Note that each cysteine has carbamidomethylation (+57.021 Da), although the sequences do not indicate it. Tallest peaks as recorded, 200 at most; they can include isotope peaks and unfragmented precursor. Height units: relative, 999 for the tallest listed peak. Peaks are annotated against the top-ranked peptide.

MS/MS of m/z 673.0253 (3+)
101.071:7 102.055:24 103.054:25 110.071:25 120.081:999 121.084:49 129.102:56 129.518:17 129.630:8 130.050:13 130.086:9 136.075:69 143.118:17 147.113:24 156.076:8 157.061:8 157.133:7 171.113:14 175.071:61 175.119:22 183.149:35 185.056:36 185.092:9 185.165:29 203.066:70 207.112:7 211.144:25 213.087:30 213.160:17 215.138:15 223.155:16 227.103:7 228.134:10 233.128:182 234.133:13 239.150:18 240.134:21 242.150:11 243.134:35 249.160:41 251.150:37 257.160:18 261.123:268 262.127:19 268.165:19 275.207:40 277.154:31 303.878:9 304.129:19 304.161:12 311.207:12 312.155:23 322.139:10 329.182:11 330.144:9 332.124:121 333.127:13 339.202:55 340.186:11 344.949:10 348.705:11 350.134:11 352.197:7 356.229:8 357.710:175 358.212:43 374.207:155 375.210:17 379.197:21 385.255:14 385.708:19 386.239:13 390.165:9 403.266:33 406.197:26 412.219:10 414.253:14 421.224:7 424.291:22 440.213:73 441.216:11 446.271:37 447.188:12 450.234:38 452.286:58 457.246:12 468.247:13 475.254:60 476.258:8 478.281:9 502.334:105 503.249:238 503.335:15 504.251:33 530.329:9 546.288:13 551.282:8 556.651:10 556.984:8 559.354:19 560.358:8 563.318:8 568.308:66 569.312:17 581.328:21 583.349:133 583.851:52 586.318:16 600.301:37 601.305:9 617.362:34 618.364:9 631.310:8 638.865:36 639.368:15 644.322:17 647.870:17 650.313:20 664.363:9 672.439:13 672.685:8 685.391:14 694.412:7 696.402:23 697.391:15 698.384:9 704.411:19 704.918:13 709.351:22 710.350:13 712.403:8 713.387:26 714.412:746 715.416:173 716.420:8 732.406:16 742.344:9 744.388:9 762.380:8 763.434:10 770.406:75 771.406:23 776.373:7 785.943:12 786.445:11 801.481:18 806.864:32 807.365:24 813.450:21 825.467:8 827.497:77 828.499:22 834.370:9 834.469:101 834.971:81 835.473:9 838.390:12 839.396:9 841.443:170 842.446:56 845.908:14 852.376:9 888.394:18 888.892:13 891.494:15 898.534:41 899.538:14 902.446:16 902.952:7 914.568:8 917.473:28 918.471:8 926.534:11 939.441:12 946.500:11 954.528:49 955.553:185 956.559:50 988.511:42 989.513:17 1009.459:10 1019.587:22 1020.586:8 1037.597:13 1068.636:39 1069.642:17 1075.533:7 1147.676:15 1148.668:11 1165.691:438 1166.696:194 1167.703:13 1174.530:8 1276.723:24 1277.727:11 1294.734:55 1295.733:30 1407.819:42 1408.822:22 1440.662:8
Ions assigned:
147.113: y1
275.207: y2
403.266: y3
502.334: y4
617.362: y5
714.412: y6
357.710: y6²⁺
827.497: y7
414.253: y7²⁺
898.534: y8
955.553: y9
478.281: y9²⁺
1068.636: y10
1165.691: y11
583.349: y11²⁺
1294.734: y12
647.870: y12²⁺
1407.819: y13
704.411: y13²⁺
785.943: y14²⁺
834.469: y15²⁺
556.651: y15³⁺
203.066: b2
350.134: b3
447.188: b4
852.376: b7
129.102: y1-H2O
130.086: y1-NH3
385.255: y3-H2O
386.239: y3-NH3
696.402: y6-H2O
697.391: y6-NH3
348.705: y6-H2O²⁺
1147.676: y11-H2O
1276.723: y12-H2O
638.865: y12-H2O²⁺
825.467: y15-H2O²⁺
185.056: b2-H2O
332.124: b3-H2O
834.370: b7-H2O
175.071: a2
322.139: a3
143.118: LG-CO internal
171.113: LG internal
183.149: PL-CO internal
185.092: PD-CO internal
211.144: PL internal
213.087: PD internal
215.138: LE-CO internal
227.103: EP internal
228.134: VQ internal
233.128: PY-CO internal
242.150: LGA internal
243.134: LE internal
249.160: YL-CO internal
257.160: QK internal
261.123: PY internal
268.165: PLG internal
277.154: YL internal
312.155: PDV internal
339.202: PLGA internal
340.186: LEP internal
356.229: VQK internal
374.207: PYL internal
406.197: YLE internal
440.213: PDVQ internal
452.286: PLGAI internal
503.249: PYLE internal
568.308: PDVQK internal
600.301: PYLEP internal
713.387: PYLEPL internal
101.071: Q immonium
102.055: E immonium
120.081: F immonium
136.075: Y immonium
121.084: F immonium+i
234.133: PY-CO internal+i
262.127: PY internal+i
333.127: b3-H2O+i
358.212: y6²⁺+i
375.210: PYL internal+i
441.216: PDVQ internal+i
503.335: y4+i
504.251: PYLE internal+i
556.984: y15³⁺+i
569.312: PDVQK internal+i
583.851: y11²⁺+i
601.305: PYLEP internal+i
618.364: y5+i
639.368: y12-H2O²⁺+i
704.918: y13²⁺+i
715.416: y6+i
716.420: y6+2i
786.445: y14²⁺+i
828.499: y7+i
834.971: y15²⁺+i
835.473: y15²⁺+2i
899.538: y8+i
956.559: y9+i
1069.642: y10+i
1166.696: y11+i
1167.703: y11+2i
1277.727: y12-H2O+i
1295.733: y12+i
1408.822: y13+i
Possible identities:
#1 DSFPYLEPLGAIPDVQKK (99%)
Molecular formula: C94H145N21O28 | Monoisotopic mass: 2016.0568 Da | Precursor mass error: -1.3 ppm | Explained intensity: 79% | Cleavages seen: 16 of 17 | Precursor neutral mass: 2016.054 Da | Residues the ladder does not order: D1-S2

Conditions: The biological source of the sample is Homo sapiens. Sample details: material: right atrium biopsy; clinical group: mitral valve regurgitation; fraction: 4. enzyme=trypsin. MS2 spectra: HCD, acquired on Q Exactive.